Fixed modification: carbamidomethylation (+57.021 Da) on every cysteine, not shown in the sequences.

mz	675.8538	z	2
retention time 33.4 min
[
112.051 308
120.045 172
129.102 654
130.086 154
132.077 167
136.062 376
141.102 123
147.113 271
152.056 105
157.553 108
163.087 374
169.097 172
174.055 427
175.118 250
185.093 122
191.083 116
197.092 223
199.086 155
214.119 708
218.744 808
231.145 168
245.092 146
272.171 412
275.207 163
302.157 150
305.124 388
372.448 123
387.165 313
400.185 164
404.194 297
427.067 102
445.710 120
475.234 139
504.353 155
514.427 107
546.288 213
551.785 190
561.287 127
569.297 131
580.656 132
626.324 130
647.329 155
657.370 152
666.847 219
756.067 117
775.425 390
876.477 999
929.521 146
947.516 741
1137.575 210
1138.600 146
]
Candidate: VNW[Trp->Kynurenin]ATTPSSQKK (0.90)
PTMs: oxidation to kynurenine on W3; Elemental formula: C58H95N17O20; Share of listed intensity explained: 52%; Bond coverage: 7 of 11; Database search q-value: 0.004; Observed mass: 1349.693 Da
Peak labels: 876.48 (y8), 947.52 (y9), 214.12 (b2), 129.10 (y1-H2O), 775.43 (y7), 305.12 (int NW[Trp->Kynurenin]), 387.17 (b3-NH3), 404.19 (b3), 147.11 (y1), 197.09 (b2-NH3), 666.85 (prec-H2O++), 1137.58 (y10), 400.19 (int PSSQ), 275.21 (y2), 130.09 (y1-NH3), 657.37 (y6-NH3), 929.52 (y9-H2O), 475.23 (b4), 569.30 (y10++), 626.32 (y11++), 185.09 (int PS)

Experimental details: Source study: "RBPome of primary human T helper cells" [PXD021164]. Sample origin: Homo sapiens. Sample details: material: CD4+ T helper cells (TH0 culture); treatment: UV crosslinking; extract: oligo-dT RNA interactome capture eluate, RNase treated. Enzyme: trypsin. Spectra were acquired by HCD fragmentation; the instrument was Q Exactive HF.